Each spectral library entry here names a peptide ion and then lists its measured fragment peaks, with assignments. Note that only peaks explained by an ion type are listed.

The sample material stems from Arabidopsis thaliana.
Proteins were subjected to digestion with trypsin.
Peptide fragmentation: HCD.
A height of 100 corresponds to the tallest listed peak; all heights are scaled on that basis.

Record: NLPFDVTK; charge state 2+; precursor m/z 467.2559
706.379; 35 [y6] / 688.361; 5 [y6-H2O] / 609.328; 18 [y5] / 560.274; 4 [int PFDVT] / 462.258; 15 [y4] / 459.225; 11 [int PFDV] / 360.156; 72 [int PFD] / 353.693; 11 [y6++] / 347.230; 11 [y3] / 248.161; 16 [y2] /
230.150; 3 [y2-H2O] / 228.134; 5 [b2] / 200.139; 100 [a2] / 147.113; 15 [y1] / 130.086; 4 [y1-NH3] / 129.102; 11 [y1-H2O] / 120.080; 19 [immonium F]
Confidence in the match: 0.99

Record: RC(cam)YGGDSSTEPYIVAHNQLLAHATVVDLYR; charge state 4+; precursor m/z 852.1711
1373.536; 30 [b12] / 1257.688; 20 [y11] / 1147.126; 49 [y20++] / 1144.608; 37 [y10] / 1113.426; 100 [b10] / 1096.396; 15 [b10-NH3] / 1085.434; 30 [a10] / 1073.569; 33 [y9] / 1018.457; 18 [b18++] / 1017.064; 20 [y18++] /
984.371; 17 [b9] / 966.377; 29 [b9-H2O] / 960.528; 39 [y17++] / 936.519; 74 [y8] / 910.990; 31 [y16++] / 883.337; 25 [b8] / 875.468; 29 [y15++] / 865.477; 48 [y7] / 865.317; 22 [b8-H2O] / 807.446; 16 [y14++ isotope] /
806.943; 12 [y14++] / 709.269; 38 [b6] / 451.267; 36 [y3] / 374.210; 13 [y6-NH3++] / 261.121; 14 [int PY] / 233.129; 14 [int PY-CO] / 209.103; 14 [int AH]
Confidence in the match: 0.99

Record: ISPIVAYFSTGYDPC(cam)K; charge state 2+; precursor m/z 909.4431
1407.623; 26 [y12] / 1308.554; 35 [y11] / 1237.515; 25 [y10] / 1074.456; 30 [y9] / 927.387; 25 [y8] / 840.357; 12 [y7] / 739.307; 17 [y6] / 682.287; 5 [y5] / 544.312; 6 [int PIVAY] / 519.223; 13 [y4] /
510.331; 3 [b5] / 501.210; 3 [y4-H2O] / 437.165; 5 [int TGYD] / 411.260; 6 [b4] / 404.196; 100 [y3] / 397.245; 9 [int SPIV] / 386.185; 5 [y3-H2O] / 383.263; 6 [a4] / 382.173; 3 [int AYF] / 381.249; 15 [int PIVA] /
336.118; 3 [int GYD] / 334.175; 4 [int VAY] / 310.212; 27 [int PIV] / 307.143; 15 [y2] / 298.176; 19 [b3] / 280.165; 19 [b3-H2O] / 258.090; 20 [int PC(cam)] / 235.107; 3 [int AY] / 211.143; 47 [int PI] / 201.124; 4 [b2] /
185.092; 3 [int SP] / 183.149; 53 [int PI-CO] / 173.128; 6 [a2] / 147.113; 3 [y1]
Confidence in the match: 0.99

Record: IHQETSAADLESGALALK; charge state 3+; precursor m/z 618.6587
1066.520; 13 [b10] / 1016.558; 15 [y10] / 953.433; 97 [b9] / 935.424; 15 [b9-H2O] / 901.526; 14 [y9] / 838.410; 21 [b8] / 788.454; 63 [y8] / 770.442; 19 [y8-H2O] / 767.368; 26 [b7] / 749.359; 27 [b7-H2O] /
696.337; 19 [b6] / 679.311; 11 [b6-NH3] / 678.321; 34 [b6-H2O] / 659.409; 100 [y7] / 609.297; 11 [b5] / 591.288; 14 [b5-H2O] / 572.379; 40 [y6] / 515.357; 8 [y5] / 508.248; 21 [b4] / 444.317; 25 [y4] /
379.210; 20 [b3] / 375.182; 14 [b7-H2O++] / 345.142; 9 [int SAAD] / 331.234; 30 [y3] / 329.180; 9 [int SGAL] / 313.186; 9 [int GALA] / 300.156; 9 [int ADL] / 266.124; 8 [int HQ] / 260.197; 19 [y2] / 258.108; 19 [int QE] /
251.150; 36 [b2] / 243.134; 16 [int LE] / 242.150; 18 [int GAL] / 215.140; 12 [int LE-CO] / 187.071; 12 [int AD]
Confidence in the match: 0.99

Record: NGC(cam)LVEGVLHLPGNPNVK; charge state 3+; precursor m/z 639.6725
1088.611; 14 [y10] / 975.531; 24 [y9] / 838.479; 30 [y8] / 736.910; 13 [y14++] / 725.394; 100 [y7] / 708.376; 7 [y7-NH3] / 678.378; 6 [y13-H2O++] / 457.279; 31 [y4] / 364.235; 7 [int LHL] / 332.102; 27 [b3] /
315.076; 19 [b3-NH3] / 286.139; 11 [int VEG] / 246.181; 6 [y2] / 172.071; 19 [b2]
Confidence in the match: 0.99